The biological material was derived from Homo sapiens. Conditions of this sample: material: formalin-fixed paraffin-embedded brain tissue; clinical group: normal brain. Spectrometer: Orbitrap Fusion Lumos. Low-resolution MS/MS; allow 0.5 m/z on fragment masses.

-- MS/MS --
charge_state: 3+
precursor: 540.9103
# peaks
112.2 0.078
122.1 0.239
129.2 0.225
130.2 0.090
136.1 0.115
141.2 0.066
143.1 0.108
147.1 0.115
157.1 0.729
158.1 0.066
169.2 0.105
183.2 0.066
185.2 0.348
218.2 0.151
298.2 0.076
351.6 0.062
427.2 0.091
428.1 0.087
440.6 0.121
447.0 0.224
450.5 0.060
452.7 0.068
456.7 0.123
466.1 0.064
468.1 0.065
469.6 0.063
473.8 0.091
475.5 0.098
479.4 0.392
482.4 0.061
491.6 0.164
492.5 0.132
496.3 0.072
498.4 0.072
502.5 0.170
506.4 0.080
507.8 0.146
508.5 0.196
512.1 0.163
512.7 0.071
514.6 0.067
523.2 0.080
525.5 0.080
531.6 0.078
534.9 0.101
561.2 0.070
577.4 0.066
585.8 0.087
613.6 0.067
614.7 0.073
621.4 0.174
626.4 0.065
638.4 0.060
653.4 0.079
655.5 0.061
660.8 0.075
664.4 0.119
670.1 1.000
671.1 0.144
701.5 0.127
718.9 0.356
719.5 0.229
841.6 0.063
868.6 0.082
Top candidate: SPPAEEAAS[Phospho]PEKEAK - firm
Mods: phosphorylation on S9
Molecular formula: C65H106N17O29P
Monoisotopic mass: 1619.7080 Da
Protein match: Neurofilament heavy polypeptide (NEFH, P12036)
Protein positions: 503-517
Organism: Homo sapiens
Observed mass: 1619.709 Da
Order not fixed by the main ion series: P3-E5, E6-A8, P10-E11, K12-E13
Interpreted peaks: 147.1 (y1), 218.2 (y2), 475.5 (y4), 701.5 (y6), 868.6 (y7), 718.9 (y13++), 512.1 (y14+++), 185.2 (b2), 482.4 (b5), 129.2 (y1-H2O), 841.6 (y8-H3PO4), 621.4 (y12-H3PO4++), 664.4 (b7-H2O), 653.4 (b13-H3PO4++), 157.1 (a2), 479.4 (y14-H3PO4+++ or y13+++), 670.1 (y13-H3PO4++ or y12++), 508.5 (precursor-H3PO4+++)